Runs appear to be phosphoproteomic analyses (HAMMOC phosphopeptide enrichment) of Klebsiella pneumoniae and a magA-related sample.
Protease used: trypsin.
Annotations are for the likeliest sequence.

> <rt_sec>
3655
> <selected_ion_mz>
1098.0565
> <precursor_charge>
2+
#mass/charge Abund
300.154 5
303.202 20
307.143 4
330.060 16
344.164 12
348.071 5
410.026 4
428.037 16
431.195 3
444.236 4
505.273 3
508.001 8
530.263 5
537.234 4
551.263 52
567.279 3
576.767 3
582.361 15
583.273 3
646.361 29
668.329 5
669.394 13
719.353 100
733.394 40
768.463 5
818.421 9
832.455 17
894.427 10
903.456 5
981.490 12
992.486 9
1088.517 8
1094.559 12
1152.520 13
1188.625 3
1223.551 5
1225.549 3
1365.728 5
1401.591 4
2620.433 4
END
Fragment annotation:
y2	307.14
y4	551.26
y6	719.35
y7	818.42
y8	981.49
y9	1094.56
y12	1365.73
b3	300.15
b6-H2O	583.27
Possible peptides:
* EAVEATGATATVIYVPAPFC[+57.0215]K (90%)
PTMs: carbamidomethylation on C20
Molecular formula: C99H155N23O31S
Calculated monoisotopic mass: 2194.0980 Da
Error: +0.2 ppm
Matched intensity: 41%
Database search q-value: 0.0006
Observed mass: 2194.098 Da
Order not shown by the fragments: E1-V3, E4-T9, A10-V12, P16-A17, P18-F19, C20-K21